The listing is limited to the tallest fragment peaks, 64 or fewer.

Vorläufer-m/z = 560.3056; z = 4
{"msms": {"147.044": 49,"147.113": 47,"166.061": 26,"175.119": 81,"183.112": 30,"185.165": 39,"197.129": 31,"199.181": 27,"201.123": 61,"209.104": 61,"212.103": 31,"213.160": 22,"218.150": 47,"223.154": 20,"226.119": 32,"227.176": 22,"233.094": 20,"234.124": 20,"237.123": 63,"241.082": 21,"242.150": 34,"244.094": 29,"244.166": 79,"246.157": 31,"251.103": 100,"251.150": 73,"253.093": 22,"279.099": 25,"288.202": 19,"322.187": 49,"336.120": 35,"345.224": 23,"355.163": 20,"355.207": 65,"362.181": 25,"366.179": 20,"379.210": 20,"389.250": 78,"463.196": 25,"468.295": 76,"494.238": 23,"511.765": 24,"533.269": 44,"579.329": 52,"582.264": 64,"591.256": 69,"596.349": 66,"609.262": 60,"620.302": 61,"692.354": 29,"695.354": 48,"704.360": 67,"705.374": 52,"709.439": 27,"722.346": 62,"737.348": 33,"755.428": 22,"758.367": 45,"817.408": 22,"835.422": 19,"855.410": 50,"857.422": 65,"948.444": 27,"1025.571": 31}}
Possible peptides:
- EVHDQLLQLHSTQLQLHAK (99%)
Modified residues: none | Monoisotopic mass: 2237.1917 Da | Precursor error: +0.7 ppm | Share of listed intensity explained: 33% | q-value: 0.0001 | Precursor neutral mass: 2237.193 Da
Annotated peaks: y4 (468.295) | b5-H2O (591.256) | y5 (596.349) | y3 (355.207) | b6 (722.346) | a2 (201.123) | b5 (609.262) | y5-NH3 (579.329) | internal LHA (322.187) | y2 (218.150) | y1 (147.113) | y9 (1025.571) | b12-H2O²⁺ (692.354) | y6 (709.439) | b4-H2O (463.196) | internal HDQL (494.238) | b7-H2O (817.408) | b3 (366.179) | internal QLH (379.210) | b7 (835.422)

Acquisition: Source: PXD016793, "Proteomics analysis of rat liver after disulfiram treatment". Organism: Rattus norvegicus. Conditions of this sample: strain: Sprague-Dawley; material: liver; treatment: disulfiram; dose: 100 mg/kg body weight; medium: standard diet; time: 12 weeks. Enzyme used for proteolysis: trypsin. Data were collected with HCD fragmentation on Q Exactive.